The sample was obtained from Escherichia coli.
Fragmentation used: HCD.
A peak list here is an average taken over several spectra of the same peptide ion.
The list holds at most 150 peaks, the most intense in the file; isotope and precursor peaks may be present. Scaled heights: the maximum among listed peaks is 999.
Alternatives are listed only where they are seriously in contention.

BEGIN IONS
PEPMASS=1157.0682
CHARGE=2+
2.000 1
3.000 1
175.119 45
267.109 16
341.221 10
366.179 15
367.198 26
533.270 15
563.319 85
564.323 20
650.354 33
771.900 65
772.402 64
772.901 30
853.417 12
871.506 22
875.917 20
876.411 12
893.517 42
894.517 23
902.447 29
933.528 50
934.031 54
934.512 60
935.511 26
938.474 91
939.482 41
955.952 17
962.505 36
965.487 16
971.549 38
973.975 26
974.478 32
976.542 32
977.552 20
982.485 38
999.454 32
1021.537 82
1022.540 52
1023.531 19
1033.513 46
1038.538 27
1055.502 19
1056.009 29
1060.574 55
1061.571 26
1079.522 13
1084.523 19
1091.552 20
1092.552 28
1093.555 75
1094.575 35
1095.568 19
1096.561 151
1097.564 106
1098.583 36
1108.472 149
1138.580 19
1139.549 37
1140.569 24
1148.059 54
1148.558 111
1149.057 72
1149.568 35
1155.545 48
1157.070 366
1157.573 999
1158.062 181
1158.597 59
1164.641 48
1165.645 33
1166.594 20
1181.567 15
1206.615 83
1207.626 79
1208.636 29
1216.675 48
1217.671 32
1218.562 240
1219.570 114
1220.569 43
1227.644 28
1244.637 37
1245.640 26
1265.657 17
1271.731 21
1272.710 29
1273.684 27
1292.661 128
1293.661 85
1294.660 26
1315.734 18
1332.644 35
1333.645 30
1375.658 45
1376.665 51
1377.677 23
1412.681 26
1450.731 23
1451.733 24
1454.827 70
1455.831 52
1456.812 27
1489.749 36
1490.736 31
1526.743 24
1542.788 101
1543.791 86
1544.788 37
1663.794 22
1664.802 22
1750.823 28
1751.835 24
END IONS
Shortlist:
1) MGPVTEDERNGLINHSPVYGK | probable, 90%
Molecular formula: C99H157N29O33S
From protein: Uncharacterized protein YjgR (yjgR, P39342)
Residues: 387-407
Order not shown by the fragments: G2-I13, P17-V18, G20-K21
Identified fragments: 1157.070 precursor++, 1148.558 precursor-NH3++, 563.319 y(5), 1149.057 precursor-NH3++ isotope, 1148.059 precursor-H2O++, 1149.568 precursor-NH3++ 2nd isotope, 650.354 y(6), 974.478 b(18)++ isotope, 1056.009 b(19)++ isotope, 1750.823 b(16), 1412.681 b(13), 367.198 y(3), 973.975 b(18)++, 1751.835 b(16) isotope, 1526.743 b(14), 1663.794 b(15), 1664.802 b(15) isotope, 564.323 y(5) isotope, 875.917 b(16)++, 1091.552 y(20)++, 1055.502 b(19)++, 876.411 b(16)++ isotope